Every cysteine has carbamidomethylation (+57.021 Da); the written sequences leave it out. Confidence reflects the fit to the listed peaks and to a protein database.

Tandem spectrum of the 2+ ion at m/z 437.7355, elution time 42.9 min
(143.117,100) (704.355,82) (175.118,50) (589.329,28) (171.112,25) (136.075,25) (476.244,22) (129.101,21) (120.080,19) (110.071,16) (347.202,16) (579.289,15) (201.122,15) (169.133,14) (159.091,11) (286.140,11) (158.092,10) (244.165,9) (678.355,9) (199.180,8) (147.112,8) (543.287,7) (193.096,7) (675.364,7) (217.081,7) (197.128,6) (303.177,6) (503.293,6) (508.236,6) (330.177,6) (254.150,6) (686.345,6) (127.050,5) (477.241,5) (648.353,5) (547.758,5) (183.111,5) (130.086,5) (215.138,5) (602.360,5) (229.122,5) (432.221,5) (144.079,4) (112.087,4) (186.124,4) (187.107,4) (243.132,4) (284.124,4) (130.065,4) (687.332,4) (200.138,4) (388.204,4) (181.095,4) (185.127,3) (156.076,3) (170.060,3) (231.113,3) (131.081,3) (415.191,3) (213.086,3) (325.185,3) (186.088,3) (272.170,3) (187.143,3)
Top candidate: GIDLETAR
Chance of being right: 99%
Chemical formula: C36H63N11O14
Calculated monoisotopic mass: 873.4556 Da
Intensity explained: 52%
Cleavages seen: 5 of 7
Neutral mass: 873.456 Da
Interpreted peaks: 175.118 is y1+; 347.202 is y3+; 476.244 is y4+; 589.329 is y5+; 704.355 is y6+; 171.112 is b2+; 286.140 is b3+; 158.092 is y1-NH3+; 330.177 is y3-NH3+; 686.345 is y6-H2O+; 687.332 is y6-NH3+; 143.117 is a2+; 215.138 is int. LE-CO; 243.132 is int. LE; 112.087 is imm(R-NH3)

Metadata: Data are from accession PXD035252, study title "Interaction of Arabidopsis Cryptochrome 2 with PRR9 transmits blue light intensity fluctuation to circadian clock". Organism of origin: Arabidopsis thaliana. Protein digestion was performed with trypsin. Setup: Orbitrap Fusion Lumos, HCD.